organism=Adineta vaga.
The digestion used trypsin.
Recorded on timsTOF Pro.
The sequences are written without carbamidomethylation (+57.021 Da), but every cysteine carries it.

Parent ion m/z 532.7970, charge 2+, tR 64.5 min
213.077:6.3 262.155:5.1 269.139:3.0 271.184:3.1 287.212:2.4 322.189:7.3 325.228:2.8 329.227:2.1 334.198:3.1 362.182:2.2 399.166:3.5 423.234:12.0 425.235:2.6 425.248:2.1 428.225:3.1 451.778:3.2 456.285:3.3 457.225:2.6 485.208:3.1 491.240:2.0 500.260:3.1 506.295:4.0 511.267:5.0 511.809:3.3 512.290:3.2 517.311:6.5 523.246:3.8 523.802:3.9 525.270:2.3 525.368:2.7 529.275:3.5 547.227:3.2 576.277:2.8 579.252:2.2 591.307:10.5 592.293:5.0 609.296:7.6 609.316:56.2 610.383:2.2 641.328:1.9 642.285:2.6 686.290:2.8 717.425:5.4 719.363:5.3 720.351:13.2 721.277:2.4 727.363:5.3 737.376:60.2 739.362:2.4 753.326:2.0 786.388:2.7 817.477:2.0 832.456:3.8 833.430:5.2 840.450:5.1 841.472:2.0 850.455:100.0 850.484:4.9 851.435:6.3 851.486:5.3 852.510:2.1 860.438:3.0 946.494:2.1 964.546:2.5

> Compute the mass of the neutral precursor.
Computed: 1063.579 Da. Method: (m/z − 1.00728) × 2.

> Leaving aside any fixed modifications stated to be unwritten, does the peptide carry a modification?
Modifications to report: none.

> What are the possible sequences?
#1 TILQWTFR (confidence 0.99)

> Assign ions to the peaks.
322.189 y2; 423.234 y3; 609.316 y4; 737.376 y5; 850.455 y6; 456.285 b4; 591.307 y4-H2O; 592.293 y4-NH3; 719.363 y5-H2O; 720.351 y5-NH3; 832.456 y6-H2O; 833.430 y6-NH3; 523.802 p-H2O++; 529.275 LQWT internal

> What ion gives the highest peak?
m/z: 850.455 | Ion: y6 | Description: the last 6 residues (LQWTFR), charge 1+